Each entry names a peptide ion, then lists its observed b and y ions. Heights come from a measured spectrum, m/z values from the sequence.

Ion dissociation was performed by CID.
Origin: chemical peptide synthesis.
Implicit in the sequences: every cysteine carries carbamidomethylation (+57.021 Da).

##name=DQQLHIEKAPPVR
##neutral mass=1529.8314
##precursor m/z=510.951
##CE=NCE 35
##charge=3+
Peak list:
175.119 | 9.2 y1 / 186.124 | 1.9 y3^2+ /
234.650 | 16.1 y4^2+ / 244.093 | 19.7 b2 /
270.169 | 6.6 y5^2+ / 274.187 | 2.1 y2 /
334.216 | 9.9 y6^2+ / 368.193 | 1.7 b6^2+ /
371.240 | 21.2 y3 / 372.151 | 14.5 b3 /
398.737 | 5.3 y7^2+ / 455.279 | 13.0 y8^2+ /
468.293 | 94.6 y4 / 485.235 | 17.2 b4 /
496.762 | 28.6 b8^2+ / 523.809 | 37.6 y9^2+ /
532.280 | 47.5 b9^2+ / 539.330 | 32.4 y5 /
580.351 | 46.3 y10^2+ / 580.807 | 46.3 b10^2+ /
622.294 | 12.4 b5 / 629.333 | 1.3 b11^2+ /
644.380 | 100.0 y11^2+ / 667.425 | 7.5 y6 /
678.867 | 12.3 b12^2+ / 708.410 | 4.3 y12^2+ /
735.378 | 6.4 b6 / 796.468 | 6.2 y7 /
864.421 | 13.6 b7 / 909.552 | 1.7 y8 /
992.516 | 4.3 b8 / 1046.611 | 1.5 y9 /
1063.553 | 3.8 b9 / 1160.606 | 0.1 b10
//

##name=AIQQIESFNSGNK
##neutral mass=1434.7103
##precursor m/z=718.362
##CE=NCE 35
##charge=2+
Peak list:
261.156 | 0.8 y2 / 313.187 | 6.0 b3 /
318.177 | 3.4 y3 / 405.209 | 14.3 y4 /
441.246 | 13.0 b4 / 498.243 | 1.1 y9^2+ /
519.252 | 26.7 y5 / 554.330 | 41.5 b5 /
626.302 | 45.1 y11^2+ / 666.321 | 21.3 y6 /
683.372 | 44.8 b6 / 753.353 | 55.2 y7 /
770.404 | 12.3 b7 / 882.395 | 100.0 y8 /
917.473 | 13.3 b8 / 995.479 | 25.3 y9 /
1031.516 | 9.6 b9 / 1118.548 | 7.2 b10 /
1123.538 | 25.2 y10 / 1175.569 | 1.5 b11 /
1251.596 | 3.6 y11 / 1289.612 | 6.0 b12
//

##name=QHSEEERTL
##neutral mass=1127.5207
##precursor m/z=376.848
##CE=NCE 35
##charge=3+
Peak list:
132.102 | 2.1 y1 / 177.082 | 0.1 b3^2+ /
195.129 | 0.1 y3^2+ / 233.150 | 4.1 y2 /
241.603 | 5.0 b4^2+ / 259.650 | 1.0 y4^2+ /
266.125 | 3.0 b2 / 306.125 | 14.5 b5^2+ /
324.172 | 2.9 y5^2+ / 353.157 | 11.2 b3 /
370.646 | 100.0 b6^2+ / 389.251 | 9.3 y3 /
432.209 | 1.1 y7^2+ / 448.696 | 1.3 b7^2+ /
482.199 | 5.8 b4 / 499.220 | 11.9 b8^2+ /
518.293 | 16.3 y4 / 611.242 | 1.1 b5 /
647.336 | 4.3 y5 / 740.285 | 0.1 b6 /
776.378 | 0.1 y6 / 863.411 | 0.2 y7
//